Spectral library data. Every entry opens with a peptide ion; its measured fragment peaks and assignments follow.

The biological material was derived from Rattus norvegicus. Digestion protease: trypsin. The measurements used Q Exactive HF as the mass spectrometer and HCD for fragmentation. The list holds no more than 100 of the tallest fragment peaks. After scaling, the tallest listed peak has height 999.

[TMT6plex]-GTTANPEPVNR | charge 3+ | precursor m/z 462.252
359.029 [999], 485.284 [724] "y4", 674.369 [434] "b5", 360.282 [363], 429.090 [361], 175.119 [324] "y1"
454.245 [274], 560.325 [266] "b4", 110.072 [238], 230.171 [230] "cleaved tag", 199.108 [192], 227.103 [187]
343.255 [181], 489.289 [176] "b3", 376.277 [165], 248.181 [156], 341.017 [137], 711.378 [130] "y6"
350.732 [121], 386.297 [121], 431.245 [99], 167.056 [99], 329.238 [87], 120.081 [81]
112.087 [77] "imm(R-NH3)", 471.277 [76] "b3-H2O", 596.317 [76] "y5-H2O", 158.093 [68] "y1-NH3", 751.376 [67], 475.346 [66]
700.462 [64], 532.330 [64] "a4", 388.237 [64] "b2", 218.068 [62], 243.147 [61] "y4²⁺", 646.376 [60] "a5"
468.260 [52] "y4-NH3", 115.087 [52], 149.046 [46], 614.326 [45] "y5", 347.188 [44] "y6-H2O²⁺", 226.118 [44]
577.349 [44], 629.346 [44], 102.056 [43] "imm(E)", 356.195 [43] "y6²⁺", 768.365 [43], 750.361 [41]
218.095 [40], 678.332 [40], 136.077 [39], 272.136 [37] "y2-NH3", 246.158 [37], 491.303 [37]
604.330 [36], 174.067 [36], 453.744 [35], 472.292 [34], 733.368 [32], 225.044 [31]
693.369 [30] "y6-H2O", 289.162 [28] "y2", 307.093 [27], 622.340 [27], 396.187 [27], 101.072 [26]
315.262 [26], 169.134 [26], 197.129 [26], 752.369 [25], 344.215 [25], 445.122 [25]
445.256 [25], 176.160 [24], 223.064 [24], 542.318 [24] "b4-H2O", 116.071 [23], 442.229 [23]
749.357 [22], 360.233 [22], 444.287 [22], 304.301 [22], 195.077 [21], 133.062 [20]
301.246 [20], 457.259 [20], 271.660 [19], 360.077 [19], 186.087 [19], 603.400 [19]
441.252 [19], 673.364 [18], 167.082 [18], 505.320 [18], 287.192 [18] "b1", 141.067 [18]
555.318 [18], 694.351 [17] "y6-NH3", 443.290 [17], 272.167 [16]
How sure: very high, 99%

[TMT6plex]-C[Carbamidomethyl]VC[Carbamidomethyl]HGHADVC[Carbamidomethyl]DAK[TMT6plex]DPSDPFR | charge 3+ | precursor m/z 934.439
419.241 [999] "y3", 718.352 [580] "y6", 1042.480 [489] "b14²⁺", 1192.046 [325] "b17²⁺", 107.967 [194], 631.341 [121] "y9²⁺"
304.295 [103], 1323.070 [92], 175.119 [84] "y1", 1166.504 [80] "b8", 204.087 [79], 230.171 [66] "cleaved tag"
1540.628 [65] "b11", 138.055 [64], 544.326 [61] "DAK[TMT6plex] internal", 1541.611 [61], 818.407 [58] "y12²⁺", 390.202 [56] "b1"
402.216 [50] "y3-NH3", 1322.573 [50], 649.299 [49] "b3", 489.275 [46], 1167.528 [44], 818.896 [43]
168.065 [42], 1043.973 [42], 1928.779 [42], 1323.600 [41], 583.757 [40] "b8²⁺", 2412.341 [40]
2227.860 [39], 843.424 [38], 1700.785 [38], 786.365 [37] "b4", 693.038 [35], 411.374 [34]
899.421 [33], 1916.643 [33], 2245.004 [33], 984.965 [32] "b13²⁺", 560.526 [31], 446.644 [28]
411.304 [27], 334.082 [26], 238.698 [25], 132.987 [25], 186.076 [24], 718.492 [17]
How sure: very high, 99%

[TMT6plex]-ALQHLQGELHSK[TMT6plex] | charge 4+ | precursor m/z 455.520
110.072 [999] "imm(H)", 343.255 [463], 463.309 [235] "y2", 542.351 [184] "b3", 376.277 [175] "y1", 230.170 [168] "cleaved tag"
175.119 [161], 647.418 [130], 448.944 [129], 578.355 [124], 428.344 [107], 553.814 [103] "b8²⁺"
491.322 [102], 120.081 [100], 500.347 [93], 734.411 [85], 340.209 [84] "b4²⁺", 577.352 [84]
499.345 [80], 315.260 [70], 751.401 [68], 490.318 [66], 384.216 [65], 505.778 [64] "y7-NH3²⁺"
646.419 [59], 630.367 [55] "y9-H2O²⁺", 305.700 [51], 414.294 [51] "b2", 300.687 [50] "y3²⁺", 217.320 [47]
600.369 [46] "y3", 217.345 [44], 679.416 [43] "b4", 370.218 [41], 473.338 [41], 446.729 [41]
570.834 [40] "y8²⁺", 291.681 [38] "y3-H2O²⁺", 610.381 [37], 136.076 [36], 604.324 [35], 158.094 [34]
658.357 [33], 466.298 [33], 386.259 [33], 750.394 [33], 431.318 [32], 505.286 [32] "y7-H2O²⁺"
489.359 [32], 460.778 [31] "b6²⁺", 359.212 [31], 396.749 [30] "b5²⁺", 433.297 [29], 451.015 [28] "parent-H2O⁴⁺"
619.403 [26], 367.229 [26], 419.734 [26], 101.072 [26] "imm(Q)", 371.203 [26], 569.346 [24]
342.263 [23], 392.740 [23], 357.227 [23] "y4²⁺", 792.490 [22] "b5", 315.129 [22] "QGE internal", 342.693 [22]
690.444 [21], 326.210 [20], 349.205 [20], 112.088 [20], 301.210 [19] "b1", 489.286 [19] "b7²⁺"
251.150 [19] "HL internal", 257.172 [19], 870.458 [19], 504.259 [18], 176.160 [18], 496.767 [17]
566.274 [17], 684.382 [17], 539.812 [17], 248.180 [17], 242.150 [17] "LQ internal", 603.842 [17]
450.258 [17] "y6²⁺", 358.710 [16], 620.422 [16], 733.405 [16], 364.208 [15], 111.069 [15]
219.149 [15], 317.699 [15], 427.930 [15], 514.361 [15] "a3", 304.304 [14], 362.236 [14]
451.268 [14] "parent-NH3⁴⁺", 565.263 [14], 736.394 [14], 166.061 [14]
How sure: very high, 99%